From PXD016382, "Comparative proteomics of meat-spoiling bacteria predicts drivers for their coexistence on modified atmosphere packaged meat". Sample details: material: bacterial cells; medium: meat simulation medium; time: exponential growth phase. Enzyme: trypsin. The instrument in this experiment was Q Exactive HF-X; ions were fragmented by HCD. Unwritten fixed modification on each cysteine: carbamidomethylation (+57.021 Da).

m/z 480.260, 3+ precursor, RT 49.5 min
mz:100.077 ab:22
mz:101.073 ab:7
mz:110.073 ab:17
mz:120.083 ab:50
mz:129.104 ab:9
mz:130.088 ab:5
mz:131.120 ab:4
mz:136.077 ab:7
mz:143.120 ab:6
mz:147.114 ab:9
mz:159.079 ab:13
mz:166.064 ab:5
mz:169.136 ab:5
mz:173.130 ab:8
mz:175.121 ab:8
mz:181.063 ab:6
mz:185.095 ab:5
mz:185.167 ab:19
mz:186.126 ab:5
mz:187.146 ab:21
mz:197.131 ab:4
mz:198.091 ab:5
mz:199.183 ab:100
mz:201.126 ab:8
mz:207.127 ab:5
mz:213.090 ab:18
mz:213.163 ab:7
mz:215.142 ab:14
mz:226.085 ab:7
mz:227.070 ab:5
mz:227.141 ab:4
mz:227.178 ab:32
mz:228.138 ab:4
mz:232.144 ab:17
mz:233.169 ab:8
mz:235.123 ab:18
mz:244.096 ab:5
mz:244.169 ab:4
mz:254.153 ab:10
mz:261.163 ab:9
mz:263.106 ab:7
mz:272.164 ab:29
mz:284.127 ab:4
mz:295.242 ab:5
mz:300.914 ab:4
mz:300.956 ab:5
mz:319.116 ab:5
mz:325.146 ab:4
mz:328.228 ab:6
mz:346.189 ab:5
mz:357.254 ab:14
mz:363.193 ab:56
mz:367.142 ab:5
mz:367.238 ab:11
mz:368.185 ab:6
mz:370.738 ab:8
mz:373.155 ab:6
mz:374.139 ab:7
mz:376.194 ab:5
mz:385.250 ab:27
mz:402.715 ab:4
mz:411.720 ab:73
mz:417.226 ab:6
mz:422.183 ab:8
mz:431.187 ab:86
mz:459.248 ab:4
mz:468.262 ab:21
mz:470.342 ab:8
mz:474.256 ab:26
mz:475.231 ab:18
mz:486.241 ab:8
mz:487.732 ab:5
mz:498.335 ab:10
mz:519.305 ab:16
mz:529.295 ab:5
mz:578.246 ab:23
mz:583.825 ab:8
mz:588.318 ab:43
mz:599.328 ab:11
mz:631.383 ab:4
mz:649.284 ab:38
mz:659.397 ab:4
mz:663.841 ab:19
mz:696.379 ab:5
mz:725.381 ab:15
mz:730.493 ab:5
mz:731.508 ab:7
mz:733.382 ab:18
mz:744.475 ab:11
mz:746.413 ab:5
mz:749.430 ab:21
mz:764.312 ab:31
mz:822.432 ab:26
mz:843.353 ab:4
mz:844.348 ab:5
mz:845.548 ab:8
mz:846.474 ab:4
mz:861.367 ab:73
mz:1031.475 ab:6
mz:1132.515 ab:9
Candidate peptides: {"QDFLLPHLENGR": 0.99}
Modified residues: none | Chemical formula: C64H99N19O19 | Calculated monoisotopic mass: 1437.7365 Da | Intensity explained: 31% | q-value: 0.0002 | Measured neutral mass: 1437.758 Da | Stretches of unproven order: Q1-D2, F3-L4
Labelled peaks: a1 = 101.07, imm H = 110.07, imm F = 120.08, y1 = 175.12, b2-H2O = 226.09, b2-NH3 = 227.07, y2 = 232.14, b2 = 244.10, y3 = 346.19, y6++ = 363.19, b3-H2O = 373.16, b3-NH3 = 374.14, int. DFL = 376.19, y7-H2O++ = 402.72, y7++ = 411.72, b7-H2O++ = 417.23, y8++ = 468.26, parent-H2O+++ = 474.26, y4 = 475.23, b4-H2O = 486.24, y5 = 588.32, b5-H2O = 599.33, b6-H2O = 696.38, y6 = 725.38, y7 = 822.43